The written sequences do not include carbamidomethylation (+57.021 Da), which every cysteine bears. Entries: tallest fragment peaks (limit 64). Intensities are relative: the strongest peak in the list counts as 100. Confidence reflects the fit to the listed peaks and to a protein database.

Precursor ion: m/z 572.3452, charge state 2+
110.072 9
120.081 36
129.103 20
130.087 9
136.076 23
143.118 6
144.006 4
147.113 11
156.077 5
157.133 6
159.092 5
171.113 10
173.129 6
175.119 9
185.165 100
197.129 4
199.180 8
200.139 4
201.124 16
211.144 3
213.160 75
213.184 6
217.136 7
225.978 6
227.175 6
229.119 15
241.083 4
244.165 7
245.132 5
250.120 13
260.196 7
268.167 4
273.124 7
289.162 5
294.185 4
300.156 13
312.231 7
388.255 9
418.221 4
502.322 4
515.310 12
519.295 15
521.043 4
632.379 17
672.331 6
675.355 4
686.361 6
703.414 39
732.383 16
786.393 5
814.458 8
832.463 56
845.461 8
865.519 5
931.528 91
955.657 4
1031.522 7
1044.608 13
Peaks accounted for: 147.113 (y1 +K); 260.196 (y2 +L); 388.255 (y4 +GA); 519.295 (y5 +M); 632.379 (y6 +L); 703.414 (y7 +A); 832.463 (y8 +E); 931.528 (y9 +V); 1044.608 (y10 +L); 213.160 (b2 +VL); 312.231 (b3 +V); 129.103 (y1-H2O); 130.087 (y1-NH3); 185.165 (a2); 201.124 (int(VE-CO)); 217.136 (int(LM-CO)); 229.119 (int(VE)); 245.132 (int(LM)); 300.156 (int(VEA))
Leading candidate: VLVEALMGALK, probability 0.99
PTMs: none; Monoisotopic mass: 1142.6733 Da; Mass error: +2.2 ppm; Share of listed intensity explained: 64%; Backbone bonds with an ion: 9 of 10; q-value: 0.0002; Observed mass: 1142.676 Da

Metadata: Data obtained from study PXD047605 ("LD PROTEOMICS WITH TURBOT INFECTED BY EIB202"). Sample from Scophthalmus maximus. Sample conditions: material: liver lipid droplets; time: 48 hours post-injection; treatment: PBS injection (control). Enzyme used for proteolysis: trypsin. Peptides were fragmented with HCD and the spectra were recorded on Q Exactive HF.